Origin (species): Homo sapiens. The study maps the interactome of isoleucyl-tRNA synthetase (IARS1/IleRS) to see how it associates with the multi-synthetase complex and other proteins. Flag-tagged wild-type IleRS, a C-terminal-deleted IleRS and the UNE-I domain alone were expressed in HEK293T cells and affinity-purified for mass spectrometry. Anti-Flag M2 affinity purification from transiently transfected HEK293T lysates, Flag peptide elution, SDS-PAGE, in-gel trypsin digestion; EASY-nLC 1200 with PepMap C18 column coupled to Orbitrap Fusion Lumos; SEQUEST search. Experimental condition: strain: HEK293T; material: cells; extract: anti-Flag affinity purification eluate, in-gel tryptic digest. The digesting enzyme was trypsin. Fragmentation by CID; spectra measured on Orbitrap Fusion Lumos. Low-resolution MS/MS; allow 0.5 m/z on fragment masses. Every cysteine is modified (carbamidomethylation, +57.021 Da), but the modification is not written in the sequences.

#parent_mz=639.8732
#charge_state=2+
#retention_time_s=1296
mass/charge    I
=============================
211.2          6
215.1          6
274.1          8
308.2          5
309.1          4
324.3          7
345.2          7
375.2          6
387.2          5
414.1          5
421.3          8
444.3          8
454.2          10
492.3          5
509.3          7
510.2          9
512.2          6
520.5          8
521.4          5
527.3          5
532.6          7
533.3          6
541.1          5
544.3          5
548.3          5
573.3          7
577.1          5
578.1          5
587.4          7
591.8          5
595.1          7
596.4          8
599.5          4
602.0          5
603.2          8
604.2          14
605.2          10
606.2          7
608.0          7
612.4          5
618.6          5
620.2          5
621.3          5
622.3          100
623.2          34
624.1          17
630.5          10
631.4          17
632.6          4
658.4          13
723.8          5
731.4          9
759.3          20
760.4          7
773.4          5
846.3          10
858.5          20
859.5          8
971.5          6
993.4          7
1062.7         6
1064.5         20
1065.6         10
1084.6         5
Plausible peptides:
1. PPLLVTPSQQAK - 0.99
Mass error: -1.9 ppm; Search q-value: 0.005; Protein match: Arginine--tRNA ligase, cytoplasmic (RARS1, P54136); Position in protein: 98-109; Protein's organism: Homo sapiens; Observed mass: 1277.732 Da; Termini: one end was not made by the enzyme
Explained peaks: y8 at 858.5, y7 at 759.3, y6 at 658.4, y8 isotope at 859.5, b4 at 421.3, b5 at 520.5, y7 isotope at 760.4, y9 at 971.5, y5-NH3 at 544.3, a5 at 492.3, y10 at 1084.6, b3 at 308.2